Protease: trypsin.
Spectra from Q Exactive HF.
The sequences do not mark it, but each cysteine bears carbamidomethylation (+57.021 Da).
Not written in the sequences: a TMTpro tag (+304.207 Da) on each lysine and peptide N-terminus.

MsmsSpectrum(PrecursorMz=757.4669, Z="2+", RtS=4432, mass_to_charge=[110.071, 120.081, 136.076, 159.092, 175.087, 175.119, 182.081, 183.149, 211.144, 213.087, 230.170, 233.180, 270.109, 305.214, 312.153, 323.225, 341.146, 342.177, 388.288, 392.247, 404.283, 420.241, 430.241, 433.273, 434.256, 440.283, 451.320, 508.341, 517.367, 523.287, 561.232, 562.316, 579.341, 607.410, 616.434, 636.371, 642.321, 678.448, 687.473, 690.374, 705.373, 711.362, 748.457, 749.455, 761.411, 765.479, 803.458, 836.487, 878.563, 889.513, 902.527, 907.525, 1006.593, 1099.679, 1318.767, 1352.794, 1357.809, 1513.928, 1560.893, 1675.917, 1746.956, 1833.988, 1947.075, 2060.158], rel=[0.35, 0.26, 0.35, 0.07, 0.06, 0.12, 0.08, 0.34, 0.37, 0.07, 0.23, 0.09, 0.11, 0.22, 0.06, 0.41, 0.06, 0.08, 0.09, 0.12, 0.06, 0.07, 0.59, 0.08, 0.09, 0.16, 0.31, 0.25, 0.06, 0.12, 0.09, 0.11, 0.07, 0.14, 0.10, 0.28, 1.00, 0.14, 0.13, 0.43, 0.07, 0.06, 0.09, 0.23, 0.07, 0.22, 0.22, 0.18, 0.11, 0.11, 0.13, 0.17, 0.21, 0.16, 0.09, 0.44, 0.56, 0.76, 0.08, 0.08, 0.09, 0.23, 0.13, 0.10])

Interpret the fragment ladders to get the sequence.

The precursor sits at m/z 757.4669 with charge 2+, so the neutral mass is 1512.919 Da.

y series read C-terminus first; origin at water plus a proton (19.018):
y1 451.320: +432.302 = K(+304.21)
y2 508.341: +57.021 = G
y3 607.410: +99.069 = V
y4 678.448: +71.038 = A
y5 765.479: +87.031 = S
y6 878.563: +113.084 = L/I
Step from the final y ion to the whole peptide (MH+): 635.36 = an unassigned stretch

b ions in order from the N-terminus, measured from a proton (1.007):
b1 392.247: +391.240 = S with the terminal +304.21
b2 523.287: +131.040 = M
b3 636.371: +113.084 = L/I
b4 749.455: +113.084 = L/I
b5 836.487: +87.032 = S
b6 907.525: +71.038 = A
b7 1006.593: +99.068 = V
Spacing between the final b ion and MH+ minus water: 489.32 = possibly G + K(+304.21) (order not shown)

SMLLSAVGK is the matched peptide, and its calculated mass is 1512.919 Da. Note that the steps do not separate L from I.

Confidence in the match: 99%
Interpreted peaks: {"451.32": "y1", "508.34": "y2", "607.41": "y3", "678.45": "y4", "765.48": "y5", "878.56": "y6", "392.25": "b1", "523.29": "b2", "636.37": "b3", "749.46": "b4", "836.49": "b5", "907.53": "b6", "1006.59": "b7", "889.51": "b6-18", "748.46": "p-18^2+", "1513.93": "p", "305.21": "whole tag"}